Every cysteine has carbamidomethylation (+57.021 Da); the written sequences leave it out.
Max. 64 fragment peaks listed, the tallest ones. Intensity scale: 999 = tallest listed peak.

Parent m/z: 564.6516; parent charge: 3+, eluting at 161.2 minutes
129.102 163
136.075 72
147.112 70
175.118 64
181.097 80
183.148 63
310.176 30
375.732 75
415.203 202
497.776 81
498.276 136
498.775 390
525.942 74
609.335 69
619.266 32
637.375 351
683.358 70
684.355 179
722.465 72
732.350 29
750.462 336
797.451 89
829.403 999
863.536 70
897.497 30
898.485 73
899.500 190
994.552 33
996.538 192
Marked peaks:
y1 +R 175.118
y3^2+ +GE 181.097
y5 +EE 619.266
y6 +L 732.350
y7 +P 829.403
y7^2+ 415.203
b6 637.375
b7 +L 750.462
b7^2+ 375.732
b8 +L 863.536
a7 722.465
Peptide call: GRPLVNLLPLEEGER (99%)
Modifications: none
Calculated mass: 1690.9366 Da
Error: -2.2 ppm
Matched intensity: 54%
Bonds covered: 7 of 14
Source protein: DNA gyrase subunit A (gyrA, Q88M08)
Measured neutral mass: 1690.933 Da

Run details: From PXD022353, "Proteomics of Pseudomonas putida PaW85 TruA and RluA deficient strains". The sample comes from Pseudomonas putida KT2440. Recorded for this sample: strain: PaW85 (KT2440 isogenic); material: whole cells; genotype: rluA deletion; medium: M9 glucose + casamino acids; time: mid-log phase. The protease here was trypsin. The instrument was LTQ Orbitrap XL.